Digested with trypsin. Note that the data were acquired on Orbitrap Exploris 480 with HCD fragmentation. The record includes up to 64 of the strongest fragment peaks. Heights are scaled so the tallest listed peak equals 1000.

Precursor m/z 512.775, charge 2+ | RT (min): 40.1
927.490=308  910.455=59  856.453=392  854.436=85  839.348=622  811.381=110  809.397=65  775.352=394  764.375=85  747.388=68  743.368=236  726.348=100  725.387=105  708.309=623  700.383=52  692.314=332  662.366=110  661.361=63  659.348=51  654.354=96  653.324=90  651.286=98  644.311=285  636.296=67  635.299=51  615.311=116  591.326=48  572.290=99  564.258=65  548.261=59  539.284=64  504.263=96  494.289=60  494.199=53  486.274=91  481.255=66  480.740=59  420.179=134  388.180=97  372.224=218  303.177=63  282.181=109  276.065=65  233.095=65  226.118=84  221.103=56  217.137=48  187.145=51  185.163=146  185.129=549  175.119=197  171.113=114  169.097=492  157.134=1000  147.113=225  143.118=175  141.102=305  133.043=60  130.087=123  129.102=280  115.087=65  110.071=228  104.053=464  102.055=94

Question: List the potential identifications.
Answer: PALQENPQK [very strong, 99%]

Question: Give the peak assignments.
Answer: 102.055 is immonium E | 129.102 is y1-H2O | 130.087 is y1-NH3 | 141.102 is a2 | 147.113 is y1 | 169.097 is b2 | 282.181 is b3 | 372.224 is y3 | 504.263 is precursor-NH3++ | 539.284 is b5 | 615.311 is y5 | 636.296 is b6-NH3 | 653.324 is b6 | 726.348 is y6-NH3 | 743.368 is y6 | 856.453 is y7 | 910.455 is y8-NH3 | 927.490 is y8

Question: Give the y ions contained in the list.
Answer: y1, y3, y5, y6, y7 and y8.

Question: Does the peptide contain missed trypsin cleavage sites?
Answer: No, none.

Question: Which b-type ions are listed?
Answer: b2, b3, b5 and b6.

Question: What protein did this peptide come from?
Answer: Small ribosomal subunit protein uS12 (rpsL, Q1MIE6, Rhizobium johnstonii), residues 22 to 30; number of other genes with the same peptide: 1.